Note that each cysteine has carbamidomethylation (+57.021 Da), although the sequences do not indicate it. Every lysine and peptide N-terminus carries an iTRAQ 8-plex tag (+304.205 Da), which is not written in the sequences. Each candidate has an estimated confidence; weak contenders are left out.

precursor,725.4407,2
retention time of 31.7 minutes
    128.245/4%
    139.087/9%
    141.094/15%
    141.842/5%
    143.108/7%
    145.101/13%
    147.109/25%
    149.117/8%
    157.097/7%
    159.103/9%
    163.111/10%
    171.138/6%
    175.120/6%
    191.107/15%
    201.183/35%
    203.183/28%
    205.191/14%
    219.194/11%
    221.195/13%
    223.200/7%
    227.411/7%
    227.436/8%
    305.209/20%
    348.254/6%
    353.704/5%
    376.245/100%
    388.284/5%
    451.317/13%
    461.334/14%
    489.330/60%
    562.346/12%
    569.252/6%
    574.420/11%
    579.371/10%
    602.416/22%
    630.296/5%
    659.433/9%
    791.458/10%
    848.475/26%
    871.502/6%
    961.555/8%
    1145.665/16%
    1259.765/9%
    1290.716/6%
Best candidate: ALIGPDQK
How sure: very high, 99%
Modifications: only the fixed ones
Molecular formula: C51[13C]14H112N16[15N]2O18
Explained intensity: 51%
Precursor neutral mass: 1448.867 Da
Order not fixed by the main ion series: P5-D6
Marked peaks: y1 = 451.317, y2 = 579.371, y4 = 791.458, y5 = 848.475, y6 = 961.555, b1 = 376.245, b2 = 489.330, b3 = 602.416, b4 = 659.433, b6 = 871.502, y2-17 = 562.346, a1 = 348.254, a2 = 461.334, a3 = 574.420, tag ion = 305.209

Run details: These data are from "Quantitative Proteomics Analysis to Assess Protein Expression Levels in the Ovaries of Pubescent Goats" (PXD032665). The sample was taken from Capra hircus. Conditions of this sample: strain: Anhui white goat; material: ovary; itraq mix: prepubertal and pubertal ovaries. Enzymatic digestion was performed using trypsin. The instrument used was Q Exactive HF.